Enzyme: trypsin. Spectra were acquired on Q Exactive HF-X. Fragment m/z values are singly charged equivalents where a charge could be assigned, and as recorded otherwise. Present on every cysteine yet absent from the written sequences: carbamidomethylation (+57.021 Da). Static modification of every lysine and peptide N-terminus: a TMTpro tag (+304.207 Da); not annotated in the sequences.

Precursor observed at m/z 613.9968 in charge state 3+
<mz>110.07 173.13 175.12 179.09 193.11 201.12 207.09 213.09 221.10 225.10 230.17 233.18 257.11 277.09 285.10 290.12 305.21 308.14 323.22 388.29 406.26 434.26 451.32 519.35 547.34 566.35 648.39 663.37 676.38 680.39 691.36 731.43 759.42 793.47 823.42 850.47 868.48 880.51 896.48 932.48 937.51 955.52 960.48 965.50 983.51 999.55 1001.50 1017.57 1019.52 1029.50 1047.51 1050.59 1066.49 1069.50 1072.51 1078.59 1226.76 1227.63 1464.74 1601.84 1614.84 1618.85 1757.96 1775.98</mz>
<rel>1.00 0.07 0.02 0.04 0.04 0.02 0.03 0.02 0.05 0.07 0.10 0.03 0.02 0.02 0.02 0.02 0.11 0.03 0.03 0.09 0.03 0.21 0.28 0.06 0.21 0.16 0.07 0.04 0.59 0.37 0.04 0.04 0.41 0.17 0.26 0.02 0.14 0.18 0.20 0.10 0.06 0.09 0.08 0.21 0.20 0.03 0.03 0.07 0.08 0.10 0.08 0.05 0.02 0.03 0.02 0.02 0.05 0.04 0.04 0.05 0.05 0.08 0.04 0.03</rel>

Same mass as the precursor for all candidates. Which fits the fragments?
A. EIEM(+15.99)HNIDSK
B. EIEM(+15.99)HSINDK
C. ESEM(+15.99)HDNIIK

B: EIEM(+15.99)HSINDK. Matched fragment ions of the b and y series: 8 for A, 12 for B and 2 for C.

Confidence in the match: very high
Assigned peaks: {"y1 +K": 451.32, "y2 +D": 566.35, "y3 +N": 680.39, "y4 +I": 793.47, "y5 +S": 880.51, "y6 +H": 1017.57, "b1 +E": 434.26, "b2 +I": 547.34, "b3 +E": 676.38, "b4 +M(+15.99)": 823.42, "b5 +H": 960.48, "b6 +S": 1047.51, "y3-NH3": 663.37, "y6-H2O": 999.55, "b4-CH4SO": 759.42, "b5-CH4SO": 896.48, "b6-CH4SO": 983.51, "b6-H2O": 1029.50, "a1": 406.26, "a2": 519.35, "a3": 648.39, "a5": 932.48, "a6": 1019.52, "int. SI-CO": 173.13, "int. SI": 201.12, "int. HS-H2O": 207.09, "int. HS": 225.10, "int. M(+15.99)H-CO": 257.11, "int. EM(+15.99)": 277.09, "int. M(+15.99)H": 285.10, "Imm-H": 110.07, "cleaved tag": 305.21}